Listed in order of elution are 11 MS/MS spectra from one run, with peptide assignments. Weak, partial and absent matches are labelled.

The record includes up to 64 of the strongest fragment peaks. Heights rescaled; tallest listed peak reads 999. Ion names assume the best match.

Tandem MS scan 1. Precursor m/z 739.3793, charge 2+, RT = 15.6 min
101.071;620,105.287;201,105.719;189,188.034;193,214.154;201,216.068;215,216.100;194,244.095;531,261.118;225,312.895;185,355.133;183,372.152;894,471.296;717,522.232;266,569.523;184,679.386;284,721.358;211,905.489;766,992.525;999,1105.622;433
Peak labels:
y4: 471.296
y6 +AH: 679.386
y8 +PE: 905.489
y9 +S: 992.525
y10 +I: 1105.622
b2 +NE: 244.095
b3 +Q: 372.152
b3-NH3: 355.133
a2: 216.100
imm(Q): 101.071
Candidate: NEQISPEAHPNLK via the M+1 peak
Probability correct: 99%
Calculated monoisotopic mass: 1475.7369 Da; Organism: Saccharomyces cerevisiae; Precursor neutral mass: 1476.744 Da (M+1 peak); Residues whose order the peaks leave open: N1-E2, P6-E7, A8-H9, P10-K13

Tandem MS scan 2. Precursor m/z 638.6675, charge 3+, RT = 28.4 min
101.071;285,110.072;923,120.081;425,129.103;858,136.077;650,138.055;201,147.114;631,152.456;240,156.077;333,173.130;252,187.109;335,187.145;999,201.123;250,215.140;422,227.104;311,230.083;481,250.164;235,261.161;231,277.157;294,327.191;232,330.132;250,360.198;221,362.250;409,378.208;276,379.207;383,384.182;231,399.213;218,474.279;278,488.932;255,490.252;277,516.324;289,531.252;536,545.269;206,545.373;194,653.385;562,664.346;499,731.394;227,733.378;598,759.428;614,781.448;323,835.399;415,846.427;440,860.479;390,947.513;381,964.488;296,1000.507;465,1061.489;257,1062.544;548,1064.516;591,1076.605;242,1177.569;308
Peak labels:
y1 +K: 147.114
y4 +VNR: 516.324
y5 +H: 653.385
y5++: 327.191
y6 +Q: 781.448
y11++: 664.346
b2 +LS: 201.123
y1-H2O: 129.103
a2: 173.130
int LQH: 379.207
imm(Q): 101.071
imm(H): 110.072
imm(F): 120.081
Candidate: LSTFHGNDFLQHVNRK via the M+1 peak
Probability correct: 90%
Calculated monoisotopic mass: 1911.9704 Da; Organism: Saccharomyces cerevisiae; Precursor neutral mass: 1912.981 Da (M+1 peak); Residues whose order the peaks leave open: L1-S2, T3-H5, G6-L10, V13-R15

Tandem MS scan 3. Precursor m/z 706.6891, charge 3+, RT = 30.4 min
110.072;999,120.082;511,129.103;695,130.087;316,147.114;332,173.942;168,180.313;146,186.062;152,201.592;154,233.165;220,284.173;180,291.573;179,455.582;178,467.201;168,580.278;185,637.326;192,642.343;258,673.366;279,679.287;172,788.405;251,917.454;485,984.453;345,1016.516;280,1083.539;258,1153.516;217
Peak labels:
y1 +K: 147.114
y2 +H: 284.173
y5 +KNF: 673.366
y6 +D: 788.405
y7 +E: 917.454
y8 +V: 1016.516
b4: 467.201
b5 +L: 580.278
y1-H2O: 129.103
y1-NH3: 130.087
b9-H2O: 984.453
b10-H2O: 1083.539
imm(H): 110.072
imm(F): 120.082
Candidate: NNTHLTFSSVVEDKNFHK via the M+1 peak
Probability correct: 90%
Calculated monoisotopic mass: 2116.0338 Da; Organism: Saccharomyces cerevisiae; Precursor neutral mass: 2117.045 Da (M+1 peak); Residues whose order the peaks leave open: N1-H4, T6-V10, K14-F16

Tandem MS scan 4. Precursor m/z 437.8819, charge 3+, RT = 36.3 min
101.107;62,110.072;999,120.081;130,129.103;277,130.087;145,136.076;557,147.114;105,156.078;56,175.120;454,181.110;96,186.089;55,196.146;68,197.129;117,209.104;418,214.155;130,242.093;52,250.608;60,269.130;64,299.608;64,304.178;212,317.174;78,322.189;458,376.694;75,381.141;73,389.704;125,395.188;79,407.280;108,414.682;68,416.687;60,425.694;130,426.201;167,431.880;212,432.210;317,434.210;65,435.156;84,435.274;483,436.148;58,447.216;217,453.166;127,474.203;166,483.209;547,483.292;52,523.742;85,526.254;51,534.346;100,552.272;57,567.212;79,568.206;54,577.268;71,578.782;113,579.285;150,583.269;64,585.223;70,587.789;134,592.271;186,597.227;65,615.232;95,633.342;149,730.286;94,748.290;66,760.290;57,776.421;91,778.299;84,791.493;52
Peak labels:
y1 +K: 147.114
y4++ +D(ca)LS: 250.608
y5 +D: 615.232
y6 +Y: 778.299
y9++ +LIV: 552.272
y10++ +A: 587.789
b2 +HA: 209.104
b3 +L: 322.189
b4 +I: 435.274
b5 +V: 534.346
b8++ +YDD(ca): 483.209
b10++ +LS: 583.269
y1-H2O: 129.103
y1-NH3: 130.087
y4-NH3++: 242.093
y5-H2O: 597.227
y5-NH3++: 299.608
y6-H2O: 760.290
y6-NH3++: 381.141
y10-H2O++: 578.782
y10-NH3++: 579.285
b3-H2O: 304.178
b8-H2O++: 474.203
a2: 181.110
a4: 407.280
prec-H2O+++: 431.880
prec-NH3+++: 432.210
imm(K): 101.107
imm(H): 110.072
imm(Y): 136.076
Candidate: HALIVYDDLSK with a calcium ion in place of two protons (+37.947 Da) (unlocalised)
Probability correct: 90%
Organism: Saccharomyces cerevisiae; Precursor neutral mass: 1310.624 Da

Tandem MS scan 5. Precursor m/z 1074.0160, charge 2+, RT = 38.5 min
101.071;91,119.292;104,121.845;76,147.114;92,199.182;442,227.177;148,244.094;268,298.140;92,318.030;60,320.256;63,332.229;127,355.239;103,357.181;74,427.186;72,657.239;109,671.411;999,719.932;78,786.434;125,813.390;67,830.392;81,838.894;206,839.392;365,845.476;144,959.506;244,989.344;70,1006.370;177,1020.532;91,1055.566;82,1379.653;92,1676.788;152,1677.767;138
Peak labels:
y1 +K: 147.114
y3 +GK: 332.229
y6 +PEI: 671.411
y7 +D: 786.434
y9 +SF: 1020.532
y12 +EDD: 1379.653
y15 +PAE: 1676.788
y15++: 838.894
b2 +II: 227.177
b3 +Q: 355.239
y15-NH3++: 830.392
a2: 199.182
int QD: 244.094
int PAE: 298.140
int IQD: 357.181
int PAEE: 427.186
int PAEEDD: 657.239
imm(Q): 101.071
y15++ 13C: 839.392
Candidate: IIQDPAEEDDSFDPEIGKK via the M+1 peak
Probability correct: 98%
Calculated monoisotopic mass: 2145.0114 Da; Organism: Saccharomyces cerevisiae; Precursor neutral mass: 2146.017 Da (M+1 peak); Residues whose order the peaks leave open: P5-E7, E8-D10, S11-F12, P14-I16, G17-K18

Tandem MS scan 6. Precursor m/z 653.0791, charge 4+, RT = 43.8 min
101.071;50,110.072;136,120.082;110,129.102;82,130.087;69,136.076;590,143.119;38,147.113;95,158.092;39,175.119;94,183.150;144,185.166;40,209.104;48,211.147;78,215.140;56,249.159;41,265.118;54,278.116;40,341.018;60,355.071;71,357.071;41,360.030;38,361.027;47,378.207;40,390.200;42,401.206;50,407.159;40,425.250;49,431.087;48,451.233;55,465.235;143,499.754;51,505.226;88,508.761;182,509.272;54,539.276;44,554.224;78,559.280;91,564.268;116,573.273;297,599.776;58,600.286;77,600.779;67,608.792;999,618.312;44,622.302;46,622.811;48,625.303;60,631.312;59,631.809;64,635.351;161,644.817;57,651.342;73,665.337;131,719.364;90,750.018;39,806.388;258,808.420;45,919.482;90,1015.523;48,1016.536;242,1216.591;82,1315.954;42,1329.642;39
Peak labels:
y1 +K: 147.113
y3 +NE: 390.200
y4 +N(deam): 505.226
y5 +L: 618.312
y6 +T: 719.364
y7 +S: 806.388
y8 +L: 919.482
y9 +P: 1016.536
y9++: 508.761
y10++ +T: 559.280
b2 +HA: 209.104
b7++: 401.206
b8++ +Q: 465.235
b10++ +SE: 573.273
b11 +A: 1216.591
b11++: 608.792
b12 +I: 1329.642
b12++: 665.337
b15+++ +YTP: 564.268
y1-H2O: 129.102
y1-NH3: 130.087
y8-H2O++: 451.233
y9-H2O++: 499.754
y11-H2O++: 631.809
b11-H2O++: 599.776
b11-NH3++: 600.286
int PL-CO: 183.150
int PL: 211.147
int TL: 215.140
int YT: 265.118
imm(Q): 101.071
imm(H): 110.072
imm(Y): 136.076
Candidate: HAVLHDQQSEAIYTPLSTLN(deam)NEK
Probability correct: 95%
Calculated monoisotopic mass: 2608.2769 Da; Organism: Saccharomyces cerevisiae; Precursor neutral mass: 2608.287 Da; Residues whose order the peaks leave open: H1-A2, V3-Q7, S9-E10, N21-E22

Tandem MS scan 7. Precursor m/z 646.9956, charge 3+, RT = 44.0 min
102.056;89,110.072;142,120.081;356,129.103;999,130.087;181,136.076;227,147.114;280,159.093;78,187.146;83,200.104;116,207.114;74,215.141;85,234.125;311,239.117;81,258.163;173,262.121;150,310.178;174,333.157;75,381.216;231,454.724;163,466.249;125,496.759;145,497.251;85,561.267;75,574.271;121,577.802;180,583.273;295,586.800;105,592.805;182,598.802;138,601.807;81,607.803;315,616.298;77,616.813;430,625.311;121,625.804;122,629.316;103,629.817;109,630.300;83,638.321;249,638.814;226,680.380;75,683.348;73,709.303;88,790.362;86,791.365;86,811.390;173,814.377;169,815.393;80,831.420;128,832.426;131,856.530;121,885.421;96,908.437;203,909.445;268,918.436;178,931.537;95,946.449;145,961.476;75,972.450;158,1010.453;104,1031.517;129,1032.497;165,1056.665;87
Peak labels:
y1 +K: 147.114
y3 +SF: 381.216
y7: 811.390
y8 +P: 908.437
y8++: 454.724
b7: 790.362
y1-H2O: 129.103
y1-NH3: 130.087
b8-H2O: 885.421
imm(H): 110.072
imm(F): 120.081
b7 13C: 791.365
Candidate: M(ox)TSHLFGLKPN(deam)DTVSFK
Probability correct: 70%
Precursor neutral mass: 1937.965 Da

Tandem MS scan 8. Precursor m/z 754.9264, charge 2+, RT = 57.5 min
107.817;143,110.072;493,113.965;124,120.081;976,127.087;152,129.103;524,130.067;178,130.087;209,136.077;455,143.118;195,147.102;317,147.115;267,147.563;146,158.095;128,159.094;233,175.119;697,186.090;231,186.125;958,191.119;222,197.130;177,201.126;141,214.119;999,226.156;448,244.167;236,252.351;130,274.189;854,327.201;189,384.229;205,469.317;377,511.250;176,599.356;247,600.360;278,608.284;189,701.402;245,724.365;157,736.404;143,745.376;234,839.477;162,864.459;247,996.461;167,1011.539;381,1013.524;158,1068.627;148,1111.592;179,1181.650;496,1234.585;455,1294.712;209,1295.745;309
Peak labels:
y1 +K: 147.115
y2 +P: 244.167
y4 +PK: 469.317
y5 +M: 600.360
y6 +T: 701.402
y7 +Y: 864.459
y8 +F: 1011.539
y10 +GI: 1181.650
y11 +I: 1294.712
b2 +NV: 214.119
b3 +I: 327.201
b4 +G: 384.229
y1-H2O: 129.103
y1-NH3: 130.087
y2-H2O: 226.156
a2: 186.125
imm(F): 120.081
imm(Y): 136.077
Candidate: NVIGIFYTMPKPK via the M+1 peak
Probability correct: 99%
Calculated monoisotopic mass: 1506.8269 Da; Organism: Saccharomyces cerevisiae; Precursor neutral mass: 1507.838 Da (M+1 peak); Residues whose order the peaks leave open: N1-V2, P10-K11

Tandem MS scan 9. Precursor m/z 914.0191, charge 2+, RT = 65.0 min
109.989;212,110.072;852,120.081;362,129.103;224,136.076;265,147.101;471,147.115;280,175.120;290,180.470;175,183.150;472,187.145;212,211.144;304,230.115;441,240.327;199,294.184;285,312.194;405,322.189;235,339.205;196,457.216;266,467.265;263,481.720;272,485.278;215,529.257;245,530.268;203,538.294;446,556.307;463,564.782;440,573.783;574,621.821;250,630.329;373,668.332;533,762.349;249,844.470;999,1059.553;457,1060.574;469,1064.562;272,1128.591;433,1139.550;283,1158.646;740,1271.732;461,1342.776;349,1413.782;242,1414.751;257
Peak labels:
y1 +K: 147.115
y8: 844.470
y10 +SQ: 1059.553
y11 +V: 1158.646
y12 +I: 1271.732
y13 +A: 1342.776
y14 +A: 1413.782
b3 +TAG: 230.115
b6 +LAA: 485.278
b7 +A: 556.307
y1-H2O: 129.103
b6-H2O: 467.265
b7-H2O: 538.294
Candidate: TAGLAAAIVSQPADTLLSK
Probability correct: 90%
Calculated monoisotopic mass: 1826.0149 Da; Organism: Saccharomyces cerevisiae; Precursor neutral mass: 1826.024 Da; Residues whose order the peaks leave open: T1-G3, L4-A5, S10-Q11, P12-S18

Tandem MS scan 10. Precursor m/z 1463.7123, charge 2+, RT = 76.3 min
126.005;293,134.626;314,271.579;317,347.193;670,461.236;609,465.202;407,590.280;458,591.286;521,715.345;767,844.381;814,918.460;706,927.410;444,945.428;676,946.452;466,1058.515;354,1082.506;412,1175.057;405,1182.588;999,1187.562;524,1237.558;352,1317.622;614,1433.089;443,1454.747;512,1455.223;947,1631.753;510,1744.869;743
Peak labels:
y3 +AEK: 347.193
y4 +N: 461.236
y5 +E: 590.280
y8 +NTI: 918.460
b4: 465.202
b6 +LH: 715.345
b7 +E: 844.381
b8 +T: 945.428
b9 +L: 1058.515
b10 +E: 1187.562
b8-H2O: 927.410
y5 13C: 591.286
Candidate: TSEFLHETLEESNLITYNTIENAEK via the M+1 peak
Probability correct: 45%
Competing matches: TSEFLHETLEESN(deam)LITYNTIENAEK [45%]
The extra dalton could be deamidation or an isotope peak.
Organism: Saccharomyces cerevisiae; Precursor neutral mass: 2925.410 Da (M+1 peak)

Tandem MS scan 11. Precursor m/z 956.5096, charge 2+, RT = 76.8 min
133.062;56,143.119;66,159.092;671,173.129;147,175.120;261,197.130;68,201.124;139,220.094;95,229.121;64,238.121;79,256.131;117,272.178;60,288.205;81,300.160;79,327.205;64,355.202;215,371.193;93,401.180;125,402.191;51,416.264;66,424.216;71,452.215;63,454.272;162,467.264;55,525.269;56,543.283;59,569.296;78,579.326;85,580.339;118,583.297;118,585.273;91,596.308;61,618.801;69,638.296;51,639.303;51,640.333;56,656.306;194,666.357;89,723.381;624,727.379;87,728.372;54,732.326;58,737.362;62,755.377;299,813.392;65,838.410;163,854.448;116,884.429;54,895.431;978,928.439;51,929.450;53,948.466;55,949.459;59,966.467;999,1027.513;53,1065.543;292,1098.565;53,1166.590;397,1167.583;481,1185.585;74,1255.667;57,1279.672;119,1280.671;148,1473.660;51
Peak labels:
y1 +N: 133.062
y2 +S: 220.094
b2 +DL: 229.121
b3 +A: 300.160
b4 +A: 371.193
b6 +AT: 543.283
b5-H2O: 424.216
b6-H2O: 525.269
b7-H2O: 596.308
a2: 201.124
Candidate: DLAAATAESAPNAAILVISN
Probability correct: 50%
Precursor neutral mass: 1911.005 Da

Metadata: The origin of the sample is Saccharomyces cerevisiae. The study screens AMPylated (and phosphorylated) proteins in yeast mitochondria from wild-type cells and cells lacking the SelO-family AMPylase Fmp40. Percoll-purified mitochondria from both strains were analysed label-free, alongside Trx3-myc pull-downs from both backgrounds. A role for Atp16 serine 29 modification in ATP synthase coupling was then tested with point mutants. Conditions of this sample: material: mitochondria; genotype: fmp40 deletion; method: Orbitrap Exploris 480, DDA positive mode. The protease used was trypsin. Fragmentation type: HCD.